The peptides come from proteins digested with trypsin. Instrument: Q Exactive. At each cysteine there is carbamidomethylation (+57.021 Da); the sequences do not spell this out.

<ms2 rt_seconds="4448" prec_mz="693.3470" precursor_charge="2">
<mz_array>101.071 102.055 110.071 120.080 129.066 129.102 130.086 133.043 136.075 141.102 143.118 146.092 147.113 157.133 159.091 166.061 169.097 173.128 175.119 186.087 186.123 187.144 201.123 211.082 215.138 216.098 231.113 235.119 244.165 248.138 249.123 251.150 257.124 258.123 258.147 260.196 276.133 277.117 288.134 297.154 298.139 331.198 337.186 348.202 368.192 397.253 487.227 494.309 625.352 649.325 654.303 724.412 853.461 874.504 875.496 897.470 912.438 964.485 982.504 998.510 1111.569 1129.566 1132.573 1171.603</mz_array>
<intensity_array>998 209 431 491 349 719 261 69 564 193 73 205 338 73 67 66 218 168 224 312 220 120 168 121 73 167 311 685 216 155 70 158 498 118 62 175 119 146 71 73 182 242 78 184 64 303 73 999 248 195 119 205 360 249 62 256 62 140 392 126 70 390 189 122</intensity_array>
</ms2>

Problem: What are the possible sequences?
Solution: AGQFEEVMPHIK [near certain, 99%]

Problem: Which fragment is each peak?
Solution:
101.071 → a2
102.055 → imm. E
110.071 → imm. H
120.080 → imm. F
129.066 → b2
129.102 → y1-18
130.086 → y1-17
147.113 → y1
186.087 → int GQ
235.119 → int PH
248.138 → int QF-28
249.123 → int FE-28
251.150 → int HI
257.124 → b3
260.196 → y2
276.133 → int QF
277.117 → int FE
348.202 → int PHI
397.253 → y3
494.309 → y4
625.352 → y5
649.325 → y11-17(2+)
724.412 → y6
853.461 → y7
964.485 → y8-18
982.504 → y8
1111.569 → y9-18
1129.566 → y9

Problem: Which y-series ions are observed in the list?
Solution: y1, y2, y3, y4, y5, y6, y7, y8 and y9.

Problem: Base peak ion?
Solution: At m/z 494.309 the ion is y4, which denotes the last 4 residues (PHIK), charge 1+.